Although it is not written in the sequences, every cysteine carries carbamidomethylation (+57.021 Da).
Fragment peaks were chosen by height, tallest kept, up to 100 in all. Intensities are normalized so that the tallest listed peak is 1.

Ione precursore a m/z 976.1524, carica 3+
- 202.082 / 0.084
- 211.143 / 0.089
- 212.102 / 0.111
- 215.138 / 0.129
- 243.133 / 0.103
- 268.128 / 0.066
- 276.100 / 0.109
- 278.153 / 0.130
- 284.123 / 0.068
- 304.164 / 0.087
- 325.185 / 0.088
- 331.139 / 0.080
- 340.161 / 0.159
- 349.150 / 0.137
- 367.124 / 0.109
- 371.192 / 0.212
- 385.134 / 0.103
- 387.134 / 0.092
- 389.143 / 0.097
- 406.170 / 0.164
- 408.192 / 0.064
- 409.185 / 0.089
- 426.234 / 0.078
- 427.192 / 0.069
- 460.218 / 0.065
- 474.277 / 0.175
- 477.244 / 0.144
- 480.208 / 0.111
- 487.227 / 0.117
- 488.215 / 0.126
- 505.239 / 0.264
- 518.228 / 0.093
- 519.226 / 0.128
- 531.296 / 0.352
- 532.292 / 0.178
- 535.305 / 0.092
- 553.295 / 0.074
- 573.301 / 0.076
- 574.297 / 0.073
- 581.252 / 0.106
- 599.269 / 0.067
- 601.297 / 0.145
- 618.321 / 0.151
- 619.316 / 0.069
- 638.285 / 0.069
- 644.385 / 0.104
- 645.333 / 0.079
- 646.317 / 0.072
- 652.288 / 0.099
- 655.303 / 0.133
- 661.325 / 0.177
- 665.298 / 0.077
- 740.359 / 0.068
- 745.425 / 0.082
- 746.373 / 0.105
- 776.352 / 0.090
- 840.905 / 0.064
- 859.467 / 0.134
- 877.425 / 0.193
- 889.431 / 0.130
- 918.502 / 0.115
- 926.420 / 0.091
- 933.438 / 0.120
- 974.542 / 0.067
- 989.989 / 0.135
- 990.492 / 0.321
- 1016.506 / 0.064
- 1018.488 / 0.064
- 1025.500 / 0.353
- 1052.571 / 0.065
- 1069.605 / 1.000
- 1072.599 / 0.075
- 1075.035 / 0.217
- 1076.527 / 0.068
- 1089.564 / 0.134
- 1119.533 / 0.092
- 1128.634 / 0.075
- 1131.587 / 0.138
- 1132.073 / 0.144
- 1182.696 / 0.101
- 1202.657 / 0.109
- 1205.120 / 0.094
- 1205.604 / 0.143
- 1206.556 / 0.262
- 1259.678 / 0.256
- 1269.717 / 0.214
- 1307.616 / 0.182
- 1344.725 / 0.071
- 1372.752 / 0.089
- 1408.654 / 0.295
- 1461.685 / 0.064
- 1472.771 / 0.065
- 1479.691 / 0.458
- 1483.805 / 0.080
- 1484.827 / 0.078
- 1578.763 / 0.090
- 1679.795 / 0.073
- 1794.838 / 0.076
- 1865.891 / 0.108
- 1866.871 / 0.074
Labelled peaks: 532.292 [y4], 661.325 [y5 +E], 776.352 [y6 +D], 889.431 [y7 +L], 1018.488 [y8 +E], 1119.533 [y9 +T], 1206.556 [y10 +S], 1307.616 [y11 +T], 1408.654 [y12 +T], 1479.691 [y13 +A], 740.359 [y13++], 1578.763 [y14 +V], 1679.795 [y15 +T], 1794.838 [y16 +D], 1865.891 [y17 +A], 933.438 [y17++], 989.989 [y18++ +L], 1025.500 [y19++ +A], 1075.035 [y20++ +V], 1131.587 [y21++ +L], 1205.120 [y22++ +F], 243.133 [b2 +LE], 371.192 [b3 +Q], 518.228 [b4 +M[Oxidation]], 665.298 [b5 +F], 1461.685 [y13-H2O], 1016.506 [y19-H2O++], 601.297 [b5-CH4SO], 215.138 [a2]
Candidate: LEQM[Oxidation]FLVALADTVATTSTELDENRDK
Confidence: 0.99
Molecular formula: C124H204N32O47S; Calculated mass: 2925.4277 Da; Error: +2.6 ppm; Share of listed intensity explained: 33%; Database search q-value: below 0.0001; Species: Mus musculus; Order not shown by the fragments: L1-E2, N23-K26

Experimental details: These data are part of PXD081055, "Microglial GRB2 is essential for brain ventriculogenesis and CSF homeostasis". The sample was prepared from Mus musculus. Experimental condition: material: whole brain; genotype: wild type (Grb2 fl/fl control). The proteins were cleaved with trypsin. These are HCD spectra acquired on Q Exactive Plus.